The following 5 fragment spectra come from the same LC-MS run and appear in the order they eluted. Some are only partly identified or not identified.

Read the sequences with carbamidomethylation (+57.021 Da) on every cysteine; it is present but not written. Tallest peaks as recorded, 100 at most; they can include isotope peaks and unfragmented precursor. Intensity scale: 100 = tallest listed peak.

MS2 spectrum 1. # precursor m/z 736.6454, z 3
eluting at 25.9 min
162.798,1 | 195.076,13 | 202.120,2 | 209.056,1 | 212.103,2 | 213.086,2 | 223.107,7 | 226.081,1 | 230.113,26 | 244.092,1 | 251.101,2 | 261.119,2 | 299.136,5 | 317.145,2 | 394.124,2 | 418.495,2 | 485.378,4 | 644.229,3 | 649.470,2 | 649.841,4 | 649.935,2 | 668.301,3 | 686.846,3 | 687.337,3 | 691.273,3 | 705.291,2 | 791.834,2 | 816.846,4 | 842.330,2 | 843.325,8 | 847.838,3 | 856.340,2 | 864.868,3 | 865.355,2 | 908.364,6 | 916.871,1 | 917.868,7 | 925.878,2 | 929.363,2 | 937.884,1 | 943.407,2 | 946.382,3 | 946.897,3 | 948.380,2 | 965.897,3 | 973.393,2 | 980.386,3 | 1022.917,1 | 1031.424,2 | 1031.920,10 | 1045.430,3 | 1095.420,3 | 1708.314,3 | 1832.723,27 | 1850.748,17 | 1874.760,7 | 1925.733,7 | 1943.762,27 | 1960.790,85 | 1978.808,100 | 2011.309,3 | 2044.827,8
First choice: TQSYYDDLKN(deam)HHENNSNQ
Estimated confidence: 30%
Other candidates: TQSYYDDLKNHHENN(deam)SNQ [25%]; TQSYYDDLKNHHEN(deam)NSNQ [25%]
Marked peaks, taking the likeliest candidate: 261.119 -> y2, 842.330 -> y7, 668.301 -> y11++, 864.868 -> y14++, 946.382 -> y15++, 1978.808 -> y16, 230.113 -> b2, 317.145 -> b3, 816.846 -> b13++, 1031.424 -> b17++, 244.092 -> y2-NH3, 856.340 -> y14-NH3++, 1874.760 -> y15-NH3, 937.884 -> y15-NH3++, 1960.790 -> y16-H2O, 1045.430 -> y17-NH3++, 212.103 -> b2-H2O, 213.086 -> b2-NH3, 299.136 -> b3-H2O, 865.355 -> b14-NH3++, 965.897 -> b16-NH3++, 2044.827 -> b17-NH3, 1022.917 -> b17-NH3++, 202.120 -> a2, 223.107 -> internal SY-CO, 251.101 -> internal SY, 394.124 -> internal YDD

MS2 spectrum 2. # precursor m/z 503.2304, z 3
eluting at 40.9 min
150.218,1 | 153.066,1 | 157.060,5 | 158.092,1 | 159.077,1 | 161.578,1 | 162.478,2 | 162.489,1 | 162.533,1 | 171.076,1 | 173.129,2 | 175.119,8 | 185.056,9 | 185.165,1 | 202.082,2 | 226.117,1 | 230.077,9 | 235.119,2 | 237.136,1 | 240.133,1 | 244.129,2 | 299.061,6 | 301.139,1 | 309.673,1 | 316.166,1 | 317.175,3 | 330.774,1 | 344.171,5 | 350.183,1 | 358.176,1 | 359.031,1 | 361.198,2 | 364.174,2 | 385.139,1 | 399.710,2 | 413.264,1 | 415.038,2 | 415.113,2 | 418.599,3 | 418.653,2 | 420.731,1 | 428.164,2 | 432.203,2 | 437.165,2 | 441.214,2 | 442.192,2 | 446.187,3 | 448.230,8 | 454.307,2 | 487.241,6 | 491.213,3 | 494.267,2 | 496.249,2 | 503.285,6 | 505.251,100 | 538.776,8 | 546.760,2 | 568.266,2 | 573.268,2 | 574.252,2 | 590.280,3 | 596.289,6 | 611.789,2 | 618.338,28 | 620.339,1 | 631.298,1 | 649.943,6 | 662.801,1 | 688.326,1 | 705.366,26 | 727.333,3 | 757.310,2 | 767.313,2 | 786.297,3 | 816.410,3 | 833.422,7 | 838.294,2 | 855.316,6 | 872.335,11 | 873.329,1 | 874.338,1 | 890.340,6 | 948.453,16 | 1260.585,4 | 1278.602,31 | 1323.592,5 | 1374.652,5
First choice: NN(deam)SDKDQSLGSWR
Estimated confidence: 65%
Other candidates: N(deam)NSDKDQSLGSWR [35%]
Marked peaks, taking the likeliest candidate: 175.119 -> y1, 361.198 -> y2, 448.230 -> y3, 505.251 -> y4, 618.338 -> y5, 309.673 -> y5++, 705.366 -> y6, 833.422 -> y7, 948.453 -> y8, 538.776 -> y9++, 596.289 -> y10++, 1278.602 -> y11, 230.077 -> b2, 890.340 -> b8, 574.252 -> b11++, 158.092 -> y1-NH3, 344.171 -> y2-NH3, 487.241 -> y4-H2O, 1260.585 -> y11-H2O, 631.298 -> y11-NH3++, 415.113 -> b4-NH3, 786.297 -> b7-NH3, 872.335 -> b8-H2O, 437.165 -> b8-NH3++, 202.082 -> a2, 244.129 -> internal DK, 446.187 -> internal N(deam)SDK

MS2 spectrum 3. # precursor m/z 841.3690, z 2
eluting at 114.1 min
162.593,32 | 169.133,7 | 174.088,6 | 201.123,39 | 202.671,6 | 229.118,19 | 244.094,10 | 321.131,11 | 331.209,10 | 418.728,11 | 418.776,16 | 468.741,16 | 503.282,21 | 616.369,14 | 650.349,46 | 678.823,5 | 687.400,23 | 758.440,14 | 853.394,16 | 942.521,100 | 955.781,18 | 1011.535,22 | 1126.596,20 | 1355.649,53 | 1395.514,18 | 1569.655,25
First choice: DLGGDDS(ph)PSAALDQLK
Estimated confidence: 90%
Other candidates: none
PTMs: phosphorylation on S7
Termini: one end was not made by the enzyme
Marked peaks: 503.282 -> y4, 616.369 -> y5, 687.400 -> y6, 758.440 -> y7, 942.521 -> y9, 229.118 -> b2, 1011.535 -> y10-H3PO4, 1355.649 -> y14-H3PO4, 201.123 -> a2, 244.094 -> internal DQ

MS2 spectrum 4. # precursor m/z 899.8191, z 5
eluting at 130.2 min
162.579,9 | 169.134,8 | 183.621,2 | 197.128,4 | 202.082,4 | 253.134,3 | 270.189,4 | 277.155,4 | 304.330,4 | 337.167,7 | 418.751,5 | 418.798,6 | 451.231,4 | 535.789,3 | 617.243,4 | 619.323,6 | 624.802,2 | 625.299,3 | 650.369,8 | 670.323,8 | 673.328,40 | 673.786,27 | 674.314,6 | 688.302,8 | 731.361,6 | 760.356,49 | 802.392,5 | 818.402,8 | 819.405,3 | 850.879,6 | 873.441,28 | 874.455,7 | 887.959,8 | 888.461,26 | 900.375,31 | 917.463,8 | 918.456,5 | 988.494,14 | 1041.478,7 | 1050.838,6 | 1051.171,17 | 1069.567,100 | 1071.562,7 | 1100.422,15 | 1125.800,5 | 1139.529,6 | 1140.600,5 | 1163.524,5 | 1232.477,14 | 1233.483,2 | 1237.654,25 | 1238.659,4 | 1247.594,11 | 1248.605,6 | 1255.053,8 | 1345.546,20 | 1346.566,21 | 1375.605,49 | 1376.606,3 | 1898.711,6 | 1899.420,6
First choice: RLS(ph)DSNFMSNLPNGYMSDLQRPDPPQQSPAPVLSPGSQER at M+2
Estimated confidence: 45%
Other candidates: RLSDS(ph)NFMSNLPNGYMSDLQRPDPPQQSPAPVLSPGSQER at M+2 [40%]
Marked peaks, taking the likeliest candidate: 673.328 -> y6, 337.167 -> y6++, 760.356 -> y7, 873.441 -> y8, 1069.567 -> y10, 1140.600 -> y11, 1237.654 -> y12, 619.323 -> y12++, 887.959 -> y17++, 1247.594 -> y34+++, 270.189 -> b2, 1232.477 -> b10, 1345.546 -> b11, 802.392 -> b7-H3PO4, 1100.422 -> b9-H2O, 169.134 -> internal PV-CO, 197.128 -> internal PV, 202.082 -> internal SN, 451.231 -> internal PPQQ, 888.461 -> y17++ isotope, 1233.483 -> b10 isotope, 1238.659 -> y12 isotope

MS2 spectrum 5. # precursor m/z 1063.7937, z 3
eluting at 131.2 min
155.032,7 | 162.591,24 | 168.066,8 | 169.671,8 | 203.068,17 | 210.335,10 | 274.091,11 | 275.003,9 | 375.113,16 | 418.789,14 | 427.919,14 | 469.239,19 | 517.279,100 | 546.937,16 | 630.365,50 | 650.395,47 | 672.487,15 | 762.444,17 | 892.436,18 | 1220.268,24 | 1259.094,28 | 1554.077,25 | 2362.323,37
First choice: SDGDSISYEYSSLKEEES(ph)PIM(ox)DLPCLK at M+1
Estimated confidence: 40%
Other candidates: SDGDSIS(ph)YEYSSLKEEESPIM(ox)DLPCLK at M+1 [5%]
Marked peaks, taking the likeliest candidate: 517.279 -> y4, 630.365 -> y5, 892.436 -> y7, 203.068 -> b2, 375.113 -> b4

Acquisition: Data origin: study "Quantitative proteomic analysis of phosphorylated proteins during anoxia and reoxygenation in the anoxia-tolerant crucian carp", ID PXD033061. Organism: Carassius carassius. Recorded for this sample: material: brain; extract: phosphopeptides (TiO2 enrichment). Protease for the digest: trypsin. Instrument: Q Exactive.